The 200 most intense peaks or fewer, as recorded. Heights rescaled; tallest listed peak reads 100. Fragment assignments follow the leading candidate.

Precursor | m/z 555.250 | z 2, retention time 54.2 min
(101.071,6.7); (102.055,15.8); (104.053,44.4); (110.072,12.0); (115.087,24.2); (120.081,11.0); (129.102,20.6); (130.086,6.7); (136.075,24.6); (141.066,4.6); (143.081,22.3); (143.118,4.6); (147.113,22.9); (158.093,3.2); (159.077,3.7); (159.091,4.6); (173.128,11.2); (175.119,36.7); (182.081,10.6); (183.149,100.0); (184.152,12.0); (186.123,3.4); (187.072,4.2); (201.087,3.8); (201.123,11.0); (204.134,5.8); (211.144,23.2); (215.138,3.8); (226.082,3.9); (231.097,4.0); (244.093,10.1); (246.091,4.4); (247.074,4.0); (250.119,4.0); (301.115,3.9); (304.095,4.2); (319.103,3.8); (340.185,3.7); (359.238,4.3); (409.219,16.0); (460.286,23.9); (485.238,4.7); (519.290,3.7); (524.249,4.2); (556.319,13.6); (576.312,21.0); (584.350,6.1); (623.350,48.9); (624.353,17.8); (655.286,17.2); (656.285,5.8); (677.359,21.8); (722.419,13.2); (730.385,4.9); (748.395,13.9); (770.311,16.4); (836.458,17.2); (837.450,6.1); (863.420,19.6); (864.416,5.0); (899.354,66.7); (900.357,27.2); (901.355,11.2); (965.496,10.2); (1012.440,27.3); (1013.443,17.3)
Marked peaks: 175.12: y_1 +R; 409.22: y_3 +AY; 524.25: y_4 +D; 655.29: y_5 +M; 770.31: y_6 +D; 899.35: y_7 +E; 1012.44: y_8 +I; 211.14: b_2 +PI; 340.19: b_3 +E; 158.09: y_1-NH3; 183.15: a_2; 159.08: internal-DA-CO; 187.07: internal-DA; 247.07: internal-DM; 102.06: imm. E; 104.05: imm. M; 136.08: imm. Y; 184.15: a_2 isotope; 656.29: y_5 isotope; 900.36: y_7 isotope; 901.36: y_7 2nd isotope; 1013.44: y_8 isotope
Likeliest peptide: PIEDMDAYR
Conf.: secure
Elemental formula: C47H72N12O17S
Theoretical neutral mass: 1108.4859 Da
Explained intensity: 50%
Cleavages seen: 7 of 8
Stretches of unproven order: A7-Y8

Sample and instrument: Proteolysis was carried out with trypsin. Fragmentation: HCD; instrument: Q Exactive HF.